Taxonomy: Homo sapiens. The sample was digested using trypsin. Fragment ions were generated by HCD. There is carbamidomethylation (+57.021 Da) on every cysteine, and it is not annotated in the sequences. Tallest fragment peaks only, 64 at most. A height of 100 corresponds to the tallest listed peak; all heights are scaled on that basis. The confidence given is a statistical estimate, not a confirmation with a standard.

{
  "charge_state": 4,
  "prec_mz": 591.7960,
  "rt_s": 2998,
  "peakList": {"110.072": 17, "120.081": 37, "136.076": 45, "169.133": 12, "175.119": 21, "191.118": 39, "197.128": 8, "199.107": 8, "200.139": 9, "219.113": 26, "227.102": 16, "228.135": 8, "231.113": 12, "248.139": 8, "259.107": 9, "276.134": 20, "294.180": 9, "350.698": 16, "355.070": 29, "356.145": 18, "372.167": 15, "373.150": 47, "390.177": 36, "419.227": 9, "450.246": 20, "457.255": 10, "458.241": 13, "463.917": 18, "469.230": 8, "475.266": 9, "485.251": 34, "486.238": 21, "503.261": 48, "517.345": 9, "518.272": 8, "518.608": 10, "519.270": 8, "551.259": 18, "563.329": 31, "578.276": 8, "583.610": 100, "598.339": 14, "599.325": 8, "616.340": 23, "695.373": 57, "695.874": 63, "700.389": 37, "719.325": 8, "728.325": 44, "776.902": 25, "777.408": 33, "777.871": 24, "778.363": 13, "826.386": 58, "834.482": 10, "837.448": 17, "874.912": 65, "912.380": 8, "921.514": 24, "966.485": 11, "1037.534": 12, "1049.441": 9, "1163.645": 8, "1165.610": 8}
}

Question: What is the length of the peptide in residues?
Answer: Its length is 19 residues.

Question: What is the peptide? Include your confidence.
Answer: QFNLIPPVCEQ[+0.9840]AEHHLFQR
Assignment confidence: 99%

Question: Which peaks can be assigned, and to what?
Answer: y1+ = 175.119 | y3+ = 450.246 | y4+ = 563.329 | y5+ = 700.389 | y5++ = 350.698 | y6+ = 837.448 | y6++ = 419.227 | y7+ = 966.485 | y8+ = 1037.534 | y8++ = 519.270 | y11++ = 728.325 | y13++ = 826.386 | y13+++ = 551.259 | y14++ = 874.912 | y14+++ = 583.610 | b2+ = 276.134 | b3+ = 390.177 | b4+ = 503.261 | b5+ = 616.340 | y11-H2O++ = 719.325 | b2-NH3+ = 259.107 | b3-H2O+ = 372.167 | b3-NH3+ = 373.150 | b4-H2O+ = 485.251 | b4-NH3+ = 486.238 | b5-H2O+ = 598.339 | a2+ = 248.139 | a4+ = 475.266 | internal-PV-CO = 169.133 | internal-PV = 197.128 | internal-NL-CO = 200.139 | internal-NL = 228.135 | internal-PPV = 294.180 | immonium H = 110.072 | immonium F = 120.081